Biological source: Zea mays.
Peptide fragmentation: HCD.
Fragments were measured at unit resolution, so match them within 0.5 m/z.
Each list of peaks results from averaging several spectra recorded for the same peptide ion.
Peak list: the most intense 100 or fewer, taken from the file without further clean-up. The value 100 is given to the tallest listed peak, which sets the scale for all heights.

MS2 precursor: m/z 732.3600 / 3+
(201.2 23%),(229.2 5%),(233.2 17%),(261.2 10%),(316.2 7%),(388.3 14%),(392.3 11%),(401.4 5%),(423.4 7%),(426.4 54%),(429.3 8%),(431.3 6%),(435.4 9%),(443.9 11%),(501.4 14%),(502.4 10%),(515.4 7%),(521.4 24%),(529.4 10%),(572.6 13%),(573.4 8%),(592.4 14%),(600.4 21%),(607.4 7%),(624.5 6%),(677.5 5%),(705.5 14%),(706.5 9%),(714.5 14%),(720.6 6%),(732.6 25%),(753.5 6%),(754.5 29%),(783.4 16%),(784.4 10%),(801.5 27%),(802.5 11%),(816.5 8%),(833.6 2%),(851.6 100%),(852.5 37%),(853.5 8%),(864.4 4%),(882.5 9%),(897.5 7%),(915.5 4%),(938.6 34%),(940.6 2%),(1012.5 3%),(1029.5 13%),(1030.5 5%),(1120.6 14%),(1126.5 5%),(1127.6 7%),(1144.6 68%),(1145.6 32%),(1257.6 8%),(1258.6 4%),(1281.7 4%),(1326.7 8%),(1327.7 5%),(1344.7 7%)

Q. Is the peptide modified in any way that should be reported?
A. Modifications to report: none.

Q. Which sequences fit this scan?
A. YVEHANSIDDLSPYAPLYK
Certainty: confident, 99%

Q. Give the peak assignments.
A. 392.3 [b(3)]; 401.4 [b(7)(2+)]; 423.4 [y(3)]; 426.4 [y(7)(2+)]; 501.4 [a(4)]; 515.4 [b(9)(2+)]; 529.4 [b(4)]; 600.4 [b(5)]; 714.5 [b(6)]; 754.5 [y(6)]; 783.4 [b(7)-H2O]; 801.5 [b(7)]; 802.5 [b(7)+i]; 833.6 [y(7)-H2O]; 851.6 [y(7)]; 852.5 [y(7)+i]; 897.5 [b(8)-NH3]; 938.6 [y(8)]; 1012.5 [b(9)-NH3]; 1029.5 [b(9)]; 1030.5 [b(9)+i]; 1126.5 [b(10)-H2O]; 1127.6 [b(10)-NH3]; 1144.6 [b(10)]; 1145.6 [b(10)+i]; 1257.6 [b(11)]; 1258.6 [b(11)+i]; 1281.7 [y(11)]; 1326.7 [b(12)-H2O]; 1344.7 [b(12)]